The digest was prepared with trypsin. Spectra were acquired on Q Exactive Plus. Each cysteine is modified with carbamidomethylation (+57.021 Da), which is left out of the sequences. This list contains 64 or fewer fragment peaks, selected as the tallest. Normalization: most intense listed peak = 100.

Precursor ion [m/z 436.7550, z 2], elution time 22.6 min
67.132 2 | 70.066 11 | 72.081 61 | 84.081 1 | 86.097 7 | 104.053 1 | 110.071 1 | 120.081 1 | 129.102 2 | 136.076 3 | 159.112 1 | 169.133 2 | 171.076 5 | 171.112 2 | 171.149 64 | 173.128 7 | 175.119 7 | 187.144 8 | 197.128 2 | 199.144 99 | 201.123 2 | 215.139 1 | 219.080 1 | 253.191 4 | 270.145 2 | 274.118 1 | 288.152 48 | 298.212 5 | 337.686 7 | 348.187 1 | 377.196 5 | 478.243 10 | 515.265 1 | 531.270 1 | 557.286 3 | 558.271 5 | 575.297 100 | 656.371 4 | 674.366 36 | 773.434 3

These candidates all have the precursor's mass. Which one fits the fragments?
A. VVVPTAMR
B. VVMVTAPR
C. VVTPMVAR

Choice A, VVVPTAMR. Match counts for b and y ions: 10 for A, 5 for B and 5 for C.

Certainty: firm, 99%
Assigned peaks:
mz,ion
70.066,immonium P
72.081,immonium V
104.053,immonium M
169.133,internal VP-CO
171.149,a2
175.119,y1
197.128,internal VP
199.144,b2
270.145,internal PTA
288.152,y5++
298.212,b3
337.686,y6++
377.196,y3
478.243,y4
557.286,y5-H2O
558.271,y5-NH3
575.297,y5
674.366,y6
773.434,y7